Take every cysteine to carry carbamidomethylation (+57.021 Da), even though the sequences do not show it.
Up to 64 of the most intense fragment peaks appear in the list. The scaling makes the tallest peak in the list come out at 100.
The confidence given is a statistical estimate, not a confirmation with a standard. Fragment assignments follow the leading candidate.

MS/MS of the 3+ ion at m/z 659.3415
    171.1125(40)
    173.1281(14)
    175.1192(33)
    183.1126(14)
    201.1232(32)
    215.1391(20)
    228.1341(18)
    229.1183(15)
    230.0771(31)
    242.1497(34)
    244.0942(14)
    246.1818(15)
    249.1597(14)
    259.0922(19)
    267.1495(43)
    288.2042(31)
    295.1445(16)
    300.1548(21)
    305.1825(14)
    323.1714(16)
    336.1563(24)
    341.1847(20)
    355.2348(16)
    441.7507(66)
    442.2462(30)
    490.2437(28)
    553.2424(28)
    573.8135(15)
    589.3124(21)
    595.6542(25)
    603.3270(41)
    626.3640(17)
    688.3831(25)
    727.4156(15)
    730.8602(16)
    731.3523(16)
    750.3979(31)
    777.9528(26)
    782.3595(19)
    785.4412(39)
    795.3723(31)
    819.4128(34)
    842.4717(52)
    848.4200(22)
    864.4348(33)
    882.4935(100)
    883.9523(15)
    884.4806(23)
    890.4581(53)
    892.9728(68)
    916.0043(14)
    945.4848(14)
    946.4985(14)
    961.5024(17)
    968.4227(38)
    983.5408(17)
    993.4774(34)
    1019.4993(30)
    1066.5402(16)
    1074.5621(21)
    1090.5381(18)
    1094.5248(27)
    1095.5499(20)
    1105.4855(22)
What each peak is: 688.3831 = y6, 785.4412 = y7 +P, 882.4935 = y8 +P, 441.7507 = y8^2, 983.5408 = y9 +T, 490.2437 = b4, 603.3270 = b5 +I, 750.3979 = b6 +F, 864.4348 = b7 +N, 993.4774 = b8 +E, 1094.5248 = b9 +T, 1095.5499 = y10-NH3
Best match: RGFEIFNETPPEVIAEK
Probability: 99%
Other possibilities: -
Mass error: -1.2 ppm
Share of listed intensity explained: 27%
Bond coverage: 8 of 16
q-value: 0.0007
Protein match: TldD protein (tldD, O67819)
Location: 189-205
Protein's organism: Aquifex aeolicus
Precursor neutral mass: 1975.003 Da
Residues the ladder does not order: R1-E4, E12-K17

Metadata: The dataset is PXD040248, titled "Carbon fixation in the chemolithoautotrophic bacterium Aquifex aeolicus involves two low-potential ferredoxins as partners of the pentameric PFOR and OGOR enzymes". Taxon: Aquifex aeolicus. Sample conditions: strain: VF5; material: cells; medium: SME mineral medium with thiosulfate under H2/CO2; time: late exponential phase; extract: total protein extract (5% SDS), S-Trap digestion. The proteins had been digested by trypsin. Peptides were fragmented with HCD and the spectra were recorded on Q Exactive.